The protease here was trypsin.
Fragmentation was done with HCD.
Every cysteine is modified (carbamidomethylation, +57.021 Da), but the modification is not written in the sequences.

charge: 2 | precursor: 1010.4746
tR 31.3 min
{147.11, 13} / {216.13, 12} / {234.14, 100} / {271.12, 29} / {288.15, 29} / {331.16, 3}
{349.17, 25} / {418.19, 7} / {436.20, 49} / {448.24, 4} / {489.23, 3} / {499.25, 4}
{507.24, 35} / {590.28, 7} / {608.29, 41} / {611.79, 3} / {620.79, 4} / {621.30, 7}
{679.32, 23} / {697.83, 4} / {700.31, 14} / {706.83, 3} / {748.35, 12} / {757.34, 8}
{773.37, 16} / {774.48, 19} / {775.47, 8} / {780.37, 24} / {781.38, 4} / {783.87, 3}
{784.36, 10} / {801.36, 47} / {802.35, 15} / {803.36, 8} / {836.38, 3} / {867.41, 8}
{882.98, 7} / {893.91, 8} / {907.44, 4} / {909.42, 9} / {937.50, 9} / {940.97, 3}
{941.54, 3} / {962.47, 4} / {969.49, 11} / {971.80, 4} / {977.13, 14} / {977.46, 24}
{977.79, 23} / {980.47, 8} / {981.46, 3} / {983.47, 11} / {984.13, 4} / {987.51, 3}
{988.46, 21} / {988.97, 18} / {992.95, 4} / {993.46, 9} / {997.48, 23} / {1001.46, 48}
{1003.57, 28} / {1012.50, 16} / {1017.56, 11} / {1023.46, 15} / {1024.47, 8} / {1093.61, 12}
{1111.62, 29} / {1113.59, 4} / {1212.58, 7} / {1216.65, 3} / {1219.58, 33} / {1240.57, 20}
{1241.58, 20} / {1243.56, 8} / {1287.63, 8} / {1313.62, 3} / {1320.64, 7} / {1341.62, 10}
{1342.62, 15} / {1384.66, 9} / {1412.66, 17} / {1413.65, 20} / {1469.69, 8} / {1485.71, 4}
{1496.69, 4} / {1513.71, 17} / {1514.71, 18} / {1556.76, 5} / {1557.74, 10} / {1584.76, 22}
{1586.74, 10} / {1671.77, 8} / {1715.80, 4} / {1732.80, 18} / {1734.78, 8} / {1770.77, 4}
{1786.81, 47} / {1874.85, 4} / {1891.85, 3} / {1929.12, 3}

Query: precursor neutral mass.
2018.935 Da = 2 × (m/z − 1.00728).

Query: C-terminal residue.
Lysine (K)

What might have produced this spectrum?
MRPNSNTPVNETATASDSK [99%]

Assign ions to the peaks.
147.11: y1, 234.14: y2, 349.17: y3, 436.20: y4, 507.24: y5, 608.29: y6, 679.32: y7, 780.37: y8, 909.42: y9, 1023.46: y10, 1219.58: y12, 1320.64: y13, 1732.80: y17, 288.15: b2, 499.25: b4, 700.31: b6, 801.36: b7, 997.48: b9, 1240.57: b11, 620.79: b11++, 1341.62: b12, 1412.66: b13, 706.83: b13++, 1513.71: b14, 757.34: b14++, 1584.76: b15, 1671.77: b16, 836.38: b16++, 1786.81: b17, 893.91: b17++, 216.13: y2-H2O, 331.16: y3-H2O, 418.19: y4-H2O, 489.23: y5-H2O, 590.28: y6-H2O, 1715.80: y17-NH3, 271.12: b2-NH3, 980.47: b9-NH3, 611.79: b11-H2O++, 697.83: b13-H2O++, 1496.69: b14-NH3, 748.35: b14-H2O++, 783.87: b15-H2O++, 784.36: b15-NH3++, 773.37: a7, 969.49: a9, 1212.58: a11, 1313.62: a12, 1384.66: a13, 1485.71: a14, 1001.46: precursor-H2O++, 1241.58: b11 M+1, 1342.62: b12 M+1, 1514.71: b14 M+1